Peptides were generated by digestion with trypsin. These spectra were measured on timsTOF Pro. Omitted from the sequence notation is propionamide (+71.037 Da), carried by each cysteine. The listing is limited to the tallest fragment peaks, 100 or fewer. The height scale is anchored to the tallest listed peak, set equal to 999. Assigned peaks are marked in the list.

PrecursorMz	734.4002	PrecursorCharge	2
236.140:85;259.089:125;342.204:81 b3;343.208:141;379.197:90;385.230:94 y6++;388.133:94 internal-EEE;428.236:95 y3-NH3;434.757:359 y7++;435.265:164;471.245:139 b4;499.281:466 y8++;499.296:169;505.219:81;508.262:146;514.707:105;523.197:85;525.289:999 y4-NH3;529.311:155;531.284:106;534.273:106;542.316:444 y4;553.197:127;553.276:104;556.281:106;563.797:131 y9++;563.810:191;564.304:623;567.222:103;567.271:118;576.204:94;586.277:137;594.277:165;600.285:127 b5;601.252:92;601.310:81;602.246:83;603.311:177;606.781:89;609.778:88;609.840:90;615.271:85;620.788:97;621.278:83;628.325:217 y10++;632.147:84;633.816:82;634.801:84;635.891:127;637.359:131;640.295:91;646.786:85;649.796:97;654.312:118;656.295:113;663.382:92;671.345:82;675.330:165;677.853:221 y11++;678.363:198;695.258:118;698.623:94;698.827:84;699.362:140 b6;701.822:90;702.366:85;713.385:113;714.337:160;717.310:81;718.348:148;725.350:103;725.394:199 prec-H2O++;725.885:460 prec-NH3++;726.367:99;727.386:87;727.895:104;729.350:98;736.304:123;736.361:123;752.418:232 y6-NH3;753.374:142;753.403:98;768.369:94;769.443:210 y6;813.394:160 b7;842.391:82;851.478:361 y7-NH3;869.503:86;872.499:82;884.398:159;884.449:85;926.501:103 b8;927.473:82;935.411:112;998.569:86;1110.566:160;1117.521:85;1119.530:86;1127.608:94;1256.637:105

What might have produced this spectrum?
LVEEEVNIPNRR
Probability: 0.99

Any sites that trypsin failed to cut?
1: after R11.

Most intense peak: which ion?
m/z: 525.289 | Ion: y4-NH3 | Description: the last 4 residues (PNRR), charge 1+ after loss of ammonia